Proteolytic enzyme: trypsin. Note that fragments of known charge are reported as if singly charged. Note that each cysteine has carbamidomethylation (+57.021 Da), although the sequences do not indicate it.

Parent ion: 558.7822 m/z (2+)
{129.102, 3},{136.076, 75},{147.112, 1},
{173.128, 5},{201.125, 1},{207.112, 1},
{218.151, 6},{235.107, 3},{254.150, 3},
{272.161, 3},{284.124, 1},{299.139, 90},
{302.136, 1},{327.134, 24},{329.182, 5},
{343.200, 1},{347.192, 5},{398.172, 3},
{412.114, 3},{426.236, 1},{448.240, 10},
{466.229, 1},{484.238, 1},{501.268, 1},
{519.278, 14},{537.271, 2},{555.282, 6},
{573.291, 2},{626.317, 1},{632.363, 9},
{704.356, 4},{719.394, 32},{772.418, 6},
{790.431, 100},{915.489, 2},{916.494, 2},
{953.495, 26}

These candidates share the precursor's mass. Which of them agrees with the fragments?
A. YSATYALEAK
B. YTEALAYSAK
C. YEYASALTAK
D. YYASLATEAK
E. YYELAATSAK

D: YYASLATEAK. A count of matched b and y ions gives 4 for A, 3 for B, 3 for C, 11 for D and 5 for E.

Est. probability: 0.99
Annotated peaks: y1 147.112, y2 218.151, y3 347.192, y4 448.240, y5 519.278, y6 632.363, y7 719.394, y8 790.431, y9 953.495, b2 327.134, b3 398.172, y1-H2O 129.102, y2-NH3 201.125, y3-H2O 329.182, y5-H2O 501.268, y8-H2O 772.418, a2 299.139, internal YA-CO 207.112, internal YA 235.107, internal ASL-H2O 254.150, internal ASL 272.161, internal ATE-H2O 284.124, internal ATE 302.136, internal ASLA 343.200, imm. Y 136.076